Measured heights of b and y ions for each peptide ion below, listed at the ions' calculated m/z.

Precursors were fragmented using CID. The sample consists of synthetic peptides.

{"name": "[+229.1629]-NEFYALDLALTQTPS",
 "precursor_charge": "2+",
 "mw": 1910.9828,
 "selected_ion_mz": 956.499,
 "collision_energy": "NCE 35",
 "mz": [304.150, 533.257, 646.341, 717.378, 783.387, 830.462, 854.425, 967.509, 1082.536, 1195.620, 1266.657, 1379.741, 1480.788, 1608.847, 1709.895],
 "height": [10, 20, 20, 10, 20, 10, 100, 30, 20, 30, 50, 70, 40, 30, 50],
 "ion": ["y3", "y5", "y6", "y7", "b4", "y8", "b5", "b6", "b7", "b8", "b9", "b10", "b11", "b12", "b13"]}

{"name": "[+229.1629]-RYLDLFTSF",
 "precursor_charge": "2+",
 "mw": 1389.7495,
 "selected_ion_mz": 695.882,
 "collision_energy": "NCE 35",
 "mz": [253.118, 354.166, 386.271, 389.226, 445.768, 501.234, 519.303, 549.335, 569.827, 613.343, 614.318, 662.419, 777.446, 890.530, 1037.598, 1138.646, 1225.678],
 "height": [11, 7, 6, 100, 16, 2, 43, 3, 58, 72, 8, 8, 59, 19, 34, 14, 3],
 "ion": ["y2", "y3", "b1", "b4^2+", "b5^2+", "y4", "b6^2+", "b2", "b7^2+", "b8^2+", "y5", "b3", "b4", "b5", "b6", "b7", "b8"]}

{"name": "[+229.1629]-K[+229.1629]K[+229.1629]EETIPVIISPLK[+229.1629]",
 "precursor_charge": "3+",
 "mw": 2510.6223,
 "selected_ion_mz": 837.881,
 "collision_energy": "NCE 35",
 "mz": [376.276, 472.847, 489.360, 499.844, 537.368, 548.371, 586.413, 587.428, 601.889, 652.413, 655.436, 673.445, 708.955, 757.482, 784.479, 786.529, 807.016, 863.558, 899.613, 920.100, 963.108, 963.616, 998.681, 1012.142, 1068.684, 1095.734, 1202.771, 1208.818, 1303.819, 1309.866, 1416.903, 1438.908],
 "height": [19, 3, 5, 1, 10, 2, 45, 18, 14, 47, 2, 49, 100, 8, 3, 37, 56, 35, 16, 46, 3, 36, 5, 1, 4, 64, 2, 3, 2, 3, 10, 1],
 "ion": ["y1", "b2^2+", "y2", "y7^2+", "b3^2+", "y8^2+", "y3", "b1", "b4^2+", "b5^2+", "y10^2+", "y4", "b6^2+", "b7^2+", "y12^2+", "y5", "b8^2+", "b9^2+", "y6", "b10^2+", "y13^2+", "b11^2+", "y7", "b12^2+", "b13^2+", "y8", "b4", "y9", "b5", "y10", "b6", "y11"]}

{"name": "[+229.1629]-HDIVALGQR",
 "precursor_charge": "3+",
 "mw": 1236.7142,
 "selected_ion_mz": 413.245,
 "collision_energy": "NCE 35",
 "mz": [175.119, 237.145, 241.632, 272.664, 298.174, 303.178, 322.198, 347.708, 360.199, 367.229, 378.740, 383.226, 439.768, 468.279, 473.283, 482.256, 544.320, 595.340, 643.389, 694.409, 765.446],
 "height": [3, 4, 7, 10, 62, 4, 19, 83, 67, 2, 1, 100, 32, 4, 37, 10, 62, 31, 27, 11, 15],
 "ion": ["y1", "y4^2+", "b2^2+", "y5^2+", "b3^2+", "y2", "y6^2+", "b4^2+", "y3", "b1", "y7^2+", "b5^2+", "b6^2+", "b7^2+", "y4", "b2", "y5", "b3", "y6", "b4", "b5"]}

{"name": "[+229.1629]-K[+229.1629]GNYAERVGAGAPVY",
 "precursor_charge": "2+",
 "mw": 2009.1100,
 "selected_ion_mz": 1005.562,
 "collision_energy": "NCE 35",
 "mz": [378.202, 449.239, 587.428, 634.320, 639.372, 644.450, 688.906, 717.417, 733.388, 752.935, 758.492, 781.446, 816.965, 865.491, 889.489, 915.025, 921.556, 992.593, 1018.532, 1089.569, 1121.635, 1252.632, 1277.737, 1366.675, 1376.805, 1423.696, 1433.827, 1504.864, 1561.885, 1632.922],
 "height": [8, 2, 25, 2, 20, 5, 5, 13, 1, 20, 16, 63, 100, 52, 54, 95, 11, 6, 5, 15, 46, 12, 8, 6, 4, 45, 2, 2, 3, 16],
 "ion": ["y3", "y4", "b1", "y7", "b7^2+", "b2", "b8^2+", "b9^2+", "y8", "b10^2+", "b3", "b11^2+", "b12^2+", "b13^2+", "y9", "b14^2+", "b4", "b5", "y10", "y11", "b6", "y12", "b7", "y13", "b8", "y14", "b9", "b10", "b11", "b12"]}

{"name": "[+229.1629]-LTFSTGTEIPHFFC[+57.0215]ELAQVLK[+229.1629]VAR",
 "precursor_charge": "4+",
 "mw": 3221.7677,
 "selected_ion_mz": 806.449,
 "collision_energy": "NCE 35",
 "mz": [234.832, 371.915, 409.610, 444.302, 457.821, 557.369, 591.370, 613.911, 649.699, 678.402, 682.050, 702.482, 707.382, 719.745, 758.448, 762.759, 779.450, 780.917, 796.442, 815.566, 831.982, 836.472, 854.451, 905.516, 927.165, 937.519, 960.847, 974.045, 993.214, 998.987, 1016.893, 1022.572, 1066.562, 1079.114, 1091.048, 1143.635, 1179.646, 1222.670],
 "height": [2, 1, 2, 2, 1, 2, 3, 4, 20, 6, 57, 1, 7, 15, 5, 3, 6, 5, 2, 2, 23, 3, 2, 37, 1, 3, 3, 15, 2, 4, 1, 100, 24, 3, 1, 2, 22, 1],
 "ion": ["y4^3+", "y8^3+", "y9^3+", "b2", "y6^2+", "y8^2+", "b3", "y9^2+", "y14^3+", "b4", "y15^3+", "y4", "b11^2+", "y16^3+", "y11^2+", "y17^3+", "b5", "b12^2+", "y18^3+", "y5", "y12^2+", "b6", "b13^2+", "y13^2+", "y22^3+", "b7", "y23^3+", "y14^2+", "b22^3+", "b15^2+", "b23^3+", "y15^2+", "b8", "y16^2+", "b17^2+", "y17^2+", "b9", "y19^2+"]}

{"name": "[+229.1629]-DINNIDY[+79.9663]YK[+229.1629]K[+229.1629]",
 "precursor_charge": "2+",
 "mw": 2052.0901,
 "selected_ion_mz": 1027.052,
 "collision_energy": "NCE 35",
 "mz": [345.197, 376.276, 458.281, 572.324, 627.830, 684.372, 686.367, 733.534, 741.394, 798.415, 799.451, 839.418, 854.957, 896.597, 914.478, 1139.627, 1157.508, 1254.654, 1320.571, 1367.738, 1481.781, 1595.823, 1677.829, 1708.908],
 "height": [15, 10, 8, 10, 1, 2, 23, 10, 4, 9, 30, 11, 65, 24, 100, 67, 9, 19, 5, 9, 9, 8, 7, 11],
 "ion": ["b1", "y1", "b2", "b3", "y5^2+", "y6^2+", "b4", "y2", "y7^2+", "y8^2+", "b5", "b9^2+", "y9^2+", "y3", "b6", "y4", "b7", "y5", "b8", "y6", "y7", "y8", "b9", "y9"]}

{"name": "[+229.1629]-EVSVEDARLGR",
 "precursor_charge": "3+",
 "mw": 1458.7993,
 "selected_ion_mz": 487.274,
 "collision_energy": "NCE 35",
 "mz": [175.119, 232.140, 286.685, 344.198, 345.224, 359.213, 458.281, 545.313, 551.304, 558.298, 643.351, 644.382, 773.424, 888.451],
 "height": [1, 1, 100, 9, 6, 1, 2, 3, 2, 1, 3, 5, 3, 27],
 "ion": ["y1", "y2", "y5^2+", "y6^2+", "y3", "b1", "b2", "b3", "y10^2+", "b8^2+", "b10^2+", "b4", "b5", "b6"]}

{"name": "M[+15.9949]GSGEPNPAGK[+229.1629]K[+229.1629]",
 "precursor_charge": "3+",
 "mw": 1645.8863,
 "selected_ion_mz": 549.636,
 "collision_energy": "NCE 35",
 "mz": [205.064, 292.096, 349.118, 367.270, 376.276, 395.781, 431.300, 478.160, 479.826, 536.848, 585.374, 636.316, 649.895, 678.406, 689.256, 721.922, 750.433],
 "height": [6, 3, 1, 2, 5, 9, 2, 25, 32, 3, 100, 4, 6, 33, 3, 13, 3],
 "ion": ["b2", "b3", "b4", "y2^2+", "y1", "y3^2+", "y4^2+", "b5", "y5^2+", "y6^2+", "y7^2+", "b11^2+", "y8^2+", "y9^2+", "b7", "y10^2+", "y11^2+"]}